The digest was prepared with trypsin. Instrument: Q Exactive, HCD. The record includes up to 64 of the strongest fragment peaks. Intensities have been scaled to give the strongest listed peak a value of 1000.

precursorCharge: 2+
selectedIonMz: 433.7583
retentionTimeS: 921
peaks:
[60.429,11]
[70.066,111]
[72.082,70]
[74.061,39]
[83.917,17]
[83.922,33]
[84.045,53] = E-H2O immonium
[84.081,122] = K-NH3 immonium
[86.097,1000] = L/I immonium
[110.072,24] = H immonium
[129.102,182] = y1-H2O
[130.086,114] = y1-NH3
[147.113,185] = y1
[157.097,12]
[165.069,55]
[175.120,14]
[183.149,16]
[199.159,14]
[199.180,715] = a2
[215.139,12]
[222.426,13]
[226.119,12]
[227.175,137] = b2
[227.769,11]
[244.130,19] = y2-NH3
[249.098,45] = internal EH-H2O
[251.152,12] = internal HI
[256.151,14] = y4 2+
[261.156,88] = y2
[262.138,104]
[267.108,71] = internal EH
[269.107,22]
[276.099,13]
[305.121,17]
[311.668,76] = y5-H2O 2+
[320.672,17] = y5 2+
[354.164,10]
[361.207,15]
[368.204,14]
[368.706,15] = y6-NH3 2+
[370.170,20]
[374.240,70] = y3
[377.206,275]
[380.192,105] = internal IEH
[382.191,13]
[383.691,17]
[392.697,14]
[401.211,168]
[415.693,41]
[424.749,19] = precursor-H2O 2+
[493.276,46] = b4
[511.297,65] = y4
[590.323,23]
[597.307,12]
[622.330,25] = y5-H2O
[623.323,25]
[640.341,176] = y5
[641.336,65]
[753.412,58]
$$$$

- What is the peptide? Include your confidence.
  LIEHINK
Certainty: 85%
Competing matches: LIEHLNK [10%]
The sequence fits with Ile and with Leu.

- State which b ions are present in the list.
  b2 and b4.

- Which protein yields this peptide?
  Tropomodulin (PSYICH_LOCUS10988, A0A9P0GF19), residues 107 to 113 (not unique: other genes encoding it, 1).

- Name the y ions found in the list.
  y1, y2, y3, y4 and y5.